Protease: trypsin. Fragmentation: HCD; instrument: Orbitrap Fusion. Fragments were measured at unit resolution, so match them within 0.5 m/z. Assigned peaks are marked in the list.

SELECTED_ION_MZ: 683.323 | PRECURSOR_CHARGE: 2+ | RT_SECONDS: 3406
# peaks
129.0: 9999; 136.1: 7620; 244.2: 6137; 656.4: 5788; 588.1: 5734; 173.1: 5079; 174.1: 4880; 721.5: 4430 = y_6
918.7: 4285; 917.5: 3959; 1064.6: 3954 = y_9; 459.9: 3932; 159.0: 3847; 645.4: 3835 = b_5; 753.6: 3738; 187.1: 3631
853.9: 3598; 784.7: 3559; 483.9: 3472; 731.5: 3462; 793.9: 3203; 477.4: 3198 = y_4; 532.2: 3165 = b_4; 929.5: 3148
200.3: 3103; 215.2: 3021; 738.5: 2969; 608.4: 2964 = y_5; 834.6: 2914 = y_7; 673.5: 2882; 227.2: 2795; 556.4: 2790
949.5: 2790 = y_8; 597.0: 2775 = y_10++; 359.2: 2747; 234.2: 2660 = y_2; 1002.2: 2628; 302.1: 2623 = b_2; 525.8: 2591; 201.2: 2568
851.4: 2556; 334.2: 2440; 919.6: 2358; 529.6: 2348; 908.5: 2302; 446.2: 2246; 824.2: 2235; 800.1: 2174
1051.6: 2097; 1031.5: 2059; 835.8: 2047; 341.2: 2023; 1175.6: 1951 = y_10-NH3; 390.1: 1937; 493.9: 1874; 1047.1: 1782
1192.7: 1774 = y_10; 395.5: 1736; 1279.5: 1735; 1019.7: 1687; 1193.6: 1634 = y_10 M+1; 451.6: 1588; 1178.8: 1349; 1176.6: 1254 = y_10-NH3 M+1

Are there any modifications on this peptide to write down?
Yes. Present: acetylation on the N-terminus.

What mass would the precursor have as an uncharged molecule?
It comes to 1364.631 Da, via (m/z − 1.00728) × 2.

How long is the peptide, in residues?
11 residues long.

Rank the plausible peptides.
[+42.0106]-MQDDLLMDKSK
Estimated probability: 0.99
Competing matches: none close